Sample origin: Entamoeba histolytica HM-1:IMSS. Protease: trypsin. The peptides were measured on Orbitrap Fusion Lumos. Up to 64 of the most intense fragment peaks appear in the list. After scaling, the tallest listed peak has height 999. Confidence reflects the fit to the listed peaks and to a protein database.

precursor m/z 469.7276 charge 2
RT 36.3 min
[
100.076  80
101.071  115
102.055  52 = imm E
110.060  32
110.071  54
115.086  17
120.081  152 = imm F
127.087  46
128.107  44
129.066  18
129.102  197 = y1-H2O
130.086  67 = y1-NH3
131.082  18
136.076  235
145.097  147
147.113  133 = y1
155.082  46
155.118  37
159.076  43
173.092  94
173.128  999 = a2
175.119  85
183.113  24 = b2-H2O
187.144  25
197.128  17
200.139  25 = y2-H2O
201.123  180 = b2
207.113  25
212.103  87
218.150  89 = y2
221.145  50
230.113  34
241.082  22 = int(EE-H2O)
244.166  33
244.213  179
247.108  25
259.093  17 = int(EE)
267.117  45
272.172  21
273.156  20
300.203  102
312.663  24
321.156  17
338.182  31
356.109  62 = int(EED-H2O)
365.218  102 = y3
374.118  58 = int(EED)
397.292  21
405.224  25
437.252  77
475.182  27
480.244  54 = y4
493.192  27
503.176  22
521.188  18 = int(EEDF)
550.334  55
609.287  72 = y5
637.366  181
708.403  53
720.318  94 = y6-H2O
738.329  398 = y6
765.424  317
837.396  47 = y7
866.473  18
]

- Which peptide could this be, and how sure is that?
  TVEEDFAK [99%]
Probably co-isolated: ATGASIVYR/2 at m/z 469.26, with b2 173.092, y1 175.119, b3 230.113, y2 338.182, y3 437.252, y4 550.334, y5 637.366, y6 708.403, y7 765.424, y8 866.473